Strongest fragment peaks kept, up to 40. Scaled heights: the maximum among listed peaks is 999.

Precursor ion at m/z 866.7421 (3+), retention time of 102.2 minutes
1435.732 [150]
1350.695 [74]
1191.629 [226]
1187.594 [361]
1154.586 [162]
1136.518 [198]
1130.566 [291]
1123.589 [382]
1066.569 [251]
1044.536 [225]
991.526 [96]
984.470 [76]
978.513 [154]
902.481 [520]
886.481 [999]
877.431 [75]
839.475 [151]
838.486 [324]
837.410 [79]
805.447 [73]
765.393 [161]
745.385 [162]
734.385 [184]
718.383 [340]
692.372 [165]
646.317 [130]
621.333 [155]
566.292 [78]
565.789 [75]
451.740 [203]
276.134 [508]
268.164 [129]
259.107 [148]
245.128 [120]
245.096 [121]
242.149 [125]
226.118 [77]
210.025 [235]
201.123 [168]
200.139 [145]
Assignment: FQLQEVMMEFQGPMPAGM(ox)LIER
How sure: probable, 85%
Mods: oxidation on M18
Formula: C114H180N28O33S4
Bonds covered: 8 of 21
Precursor neutral mass: 2597.204 Da
Annotated peaks:
226.118 internal PAG
259.107 b2-NH3
276.134 b2
451.740 y8^2
565.789 y10^2
566.292 y10^2 iso1
646.317 b5
734.385 y6
745.385 b6
902.481 y8
1066.569 y10-CH4SO
1123.589 y11-CH4SO
1130.566 y10
1136.518 b9
1187.594 y11

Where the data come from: Sample from Homo sapiens. Experimental condition: material: lung tissue; clinical group: lung adenocarcinoma tumor; method: nanoLC-MS/MS, Q Exactive Plus, data-dependent, label-free. Protease used: trypsin. Frag. method: HCD.